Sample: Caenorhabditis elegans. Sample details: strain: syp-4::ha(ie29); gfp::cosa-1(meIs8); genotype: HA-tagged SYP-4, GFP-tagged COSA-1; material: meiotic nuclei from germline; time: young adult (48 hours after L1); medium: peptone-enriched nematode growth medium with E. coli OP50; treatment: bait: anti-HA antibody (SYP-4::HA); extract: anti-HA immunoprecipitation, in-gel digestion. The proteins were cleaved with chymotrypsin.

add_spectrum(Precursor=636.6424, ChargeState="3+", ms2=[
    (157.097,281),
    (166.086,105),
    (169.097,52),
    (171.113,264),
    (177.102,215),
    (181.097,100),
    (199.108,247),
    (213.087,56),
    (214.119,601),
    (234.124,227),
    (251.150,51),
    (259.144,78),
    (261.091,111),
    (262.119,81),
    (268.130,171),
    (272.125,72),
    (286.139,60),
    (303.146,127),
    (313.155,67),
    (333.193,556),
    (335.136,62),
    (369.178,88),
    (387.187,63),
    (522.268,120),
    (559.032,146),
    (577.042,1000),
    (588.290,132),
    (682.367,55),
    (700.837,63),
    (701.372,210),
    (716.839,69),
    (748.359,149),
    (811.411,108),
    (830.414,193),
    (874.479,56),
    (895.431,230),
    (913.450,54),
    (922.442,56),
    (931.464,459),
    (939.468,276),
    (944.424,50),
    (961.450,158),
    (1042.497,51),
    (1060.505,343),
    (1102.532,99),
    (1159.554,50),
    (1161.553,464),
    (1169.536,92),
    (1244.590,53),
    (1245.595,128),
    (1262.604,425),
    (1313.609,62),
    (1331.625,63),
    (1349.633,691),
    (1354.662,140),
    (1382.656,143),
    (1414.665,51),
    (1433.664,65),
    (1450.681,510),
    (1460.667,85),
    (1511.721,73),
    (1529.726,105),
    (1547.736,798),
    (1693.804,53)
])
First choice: VGGFPTSTTETELREHF - 0.99
Chemical formula: C84H126N22O29
Monoisotopic mass: 1906.9061 Da
Precursor error: -0.4 ppm
Matched intensity: 57%
Precursor neutral mass: 1906.905 Da
Order not shown by the fragments: V1-G2, R14-E15
Assignments: 157.097 = b2; 166.086 = y1; 171.113 = PT-28 internal; 181.097 = PT-18 internal; 199.108 = PT internal; 214.119 = b3; 262.119 = GGF internal; 268.130 = PTS-18 internal; 286.139 = PTS internal; 303.146 = y2; 387.187 = PTST internal; 588.290 = y4; 701.372 = y5; 716.839 = y12-18(2+); 830.414 = y6; 913.450 = y7-18; 931.464 = y7; 1042.497 = y8-18; 1060.505 = y8; 1161.553 = y9; 1244.590 = y10-18; 1262.604 = y10; 1331.625 = y11-18; 1349.633 = y11; 1433.664 = y12-17; 1450.681 = y12; 1529.726 = y13-18; 1547.736 = y13